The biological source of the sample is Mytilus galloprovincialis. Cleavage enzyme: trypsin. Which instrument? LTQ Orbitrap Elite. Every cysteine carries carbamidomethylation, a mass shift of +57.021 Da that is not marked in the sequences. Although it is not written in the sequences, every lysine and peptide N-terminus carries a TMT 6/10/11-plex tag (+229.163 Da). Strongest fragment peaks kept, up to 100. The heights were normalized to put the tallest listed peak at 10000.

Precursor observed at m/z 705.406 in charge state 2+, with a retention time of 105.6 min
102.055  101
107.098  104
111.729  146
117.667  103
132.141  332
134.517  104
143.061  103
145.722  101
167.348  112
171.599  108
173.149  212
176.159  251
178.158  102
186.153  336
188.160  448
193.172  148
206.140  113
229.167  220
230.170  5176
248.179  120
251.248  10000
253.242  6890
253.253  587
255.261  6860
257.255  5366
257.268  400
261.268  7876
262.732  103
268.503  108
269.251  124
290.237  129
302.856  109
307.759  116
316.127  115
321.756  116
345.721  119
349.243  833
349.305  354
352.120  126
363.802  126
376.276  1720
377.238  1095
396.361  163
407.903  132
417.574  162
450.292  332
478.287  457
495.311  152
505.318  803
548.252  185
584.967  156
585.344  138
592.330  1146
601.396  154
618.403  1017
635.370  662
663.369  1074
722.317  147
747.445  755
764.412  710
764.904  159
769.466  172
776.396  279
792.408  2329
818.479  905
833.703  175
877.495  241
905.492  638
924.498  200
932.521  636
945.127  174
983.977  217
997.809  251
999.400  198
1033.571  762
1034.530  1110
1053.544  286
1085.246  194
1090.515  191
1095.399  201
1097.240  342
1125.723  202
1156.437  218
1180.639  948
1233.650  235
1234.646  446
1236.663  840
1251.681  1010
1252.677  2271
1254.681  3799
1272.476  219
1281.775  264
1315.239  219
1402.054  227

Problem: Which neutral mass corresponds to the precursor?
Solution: (m/z − 1.00728) × 2 = 1408.797 Da.

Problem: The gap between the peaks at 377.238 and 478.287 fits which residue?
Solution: Between the peaks lies a gap of 101.049, matching threonine (T), for which the residue mass is 101.048.

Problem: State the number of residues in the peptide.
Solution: It has 8 residues.

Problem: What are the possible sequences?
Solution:
#1 FTNAELEK 0.99

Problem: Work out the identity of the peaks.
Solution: 102.055 is immonium E; 230.170 is cleaved tag; 349.243 is a1; 376.276 is y1; 377.238 is b1; 450.292 is a2; 478.287 is b2; 505.318 is y2; 592.330 is b3; 618.403 is y3; 635.370 is a4; 663.369 is b4; 747.445 is y4; 764.412 is a5; 792.408 is b5; 818.479 is y5; 877.495 is a6; 905.492 is b6; 932.521 is y6; 1033.571 is y7; 1034.530 is b7

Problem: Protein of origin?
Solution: NAD(P) transhydrogenase, mitochondrial (MGAL_10B079845, A0A8B6HSX3), residues 96 to 103.